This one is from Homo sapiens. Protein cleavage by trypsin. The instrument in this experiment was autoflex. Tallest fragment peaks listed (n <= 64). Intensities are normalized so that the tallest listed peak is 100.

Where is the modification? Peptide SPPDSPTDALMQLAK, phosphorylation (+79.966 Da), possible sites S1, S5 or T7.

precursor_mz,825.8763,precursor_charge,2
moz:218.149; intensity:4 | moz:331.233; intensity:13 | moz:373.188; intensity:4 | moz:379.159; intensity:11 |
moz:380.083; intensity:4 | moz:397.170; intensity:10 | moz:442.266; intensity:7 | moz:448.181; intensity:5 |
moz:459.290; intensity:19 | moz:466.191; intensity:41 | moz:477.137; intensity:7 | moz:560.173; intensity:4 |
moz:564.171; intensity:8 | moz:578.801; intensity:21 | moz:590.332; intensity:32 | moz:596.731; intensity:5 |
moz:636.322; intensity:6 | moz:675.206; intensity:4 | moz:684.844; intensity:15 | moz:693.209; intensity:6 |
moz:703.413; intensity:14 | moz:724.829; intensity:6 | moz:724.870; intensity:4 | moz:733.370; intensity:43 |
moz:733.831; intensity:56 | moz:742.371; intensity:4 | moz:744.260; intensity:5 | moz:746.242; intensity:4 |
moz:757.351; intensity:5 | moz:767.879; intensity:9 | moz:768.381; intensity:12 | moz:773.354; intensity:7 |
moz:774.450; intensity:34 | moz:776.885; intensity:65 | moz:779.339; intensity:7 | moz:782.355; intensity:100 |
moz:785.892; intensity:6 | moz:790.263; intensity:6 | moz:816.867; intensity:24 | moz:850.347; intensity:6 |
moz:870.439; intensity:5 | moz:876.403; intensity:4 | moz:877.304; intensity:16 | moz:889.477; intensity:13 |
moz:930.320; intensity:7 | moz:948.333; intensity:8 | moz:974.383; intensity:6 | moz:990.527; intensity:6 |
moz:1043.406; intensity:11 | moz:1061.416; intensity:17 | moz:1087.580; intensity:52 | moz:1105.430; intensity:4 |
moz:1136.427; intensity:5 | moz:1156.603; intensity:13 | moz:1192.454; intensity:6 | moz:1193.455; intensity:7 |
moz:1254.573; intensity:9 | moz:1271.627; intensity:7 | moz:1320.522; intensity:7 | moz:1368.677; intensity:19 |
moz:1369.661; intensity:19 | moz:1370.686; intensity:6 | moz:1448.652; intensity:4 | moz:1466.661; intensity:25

Take b5 at 564.171, y9 at 990.527 and y10 at 1087.580: this evidence fits S5 and not T7. S5, not S1, is consistent with y13(2+) at 733.831, y14(2+) at 782.355 and y13 at 1466.661. S5 bears the modification, and the peptide is SPPDS[Phospho]PTDALMQLAK.

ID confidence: 99%
Fragment ions:
y2 218.15
y3 331.23
internal LMQ 373.19
b4-H2O 379.16
internal PDS[Phospho] 380.08
b4 397.17
y4-NH3 442.27
y4 459.29
b5-H3PO4 466.19
internal PPDS[Phospho] 477.14
b5 564.17
y11-H3PO4(2+) 578.80
y5 590.33
y12-H3PO4(2+) 636.32
y13-H3PO4(2+) 684.84
internal PDS[Phospho]PTD 693.21
y6 703.41
y13-H2O(2+) 724.83
y14-H3PO4(2+) 733.37
y13(2+) 733.83
b7-H2O 744.26
y14-H2O(2+) 773.35
y7 774.45
parent-H3PO4(2+) 776.89
y14(2+) 782.36
parent-H2O(2+) 816.87
b9-H3PO4 850.35
b8 877.30
y8 889.48
b9-H2O 930.32
b9 948.33
y9 990.53
b10-H2O 1043.41
b10 1061.42
y10 1087.58
y11-H3PO4 1156.60
b11 1192.45
b11 M+1 1193.46
y11 1254.57
y12-H3PO4 1271.63
b12 1320.52
y13-H3PO4 1368.68
y13-H2O 1448.65
y13 1466.66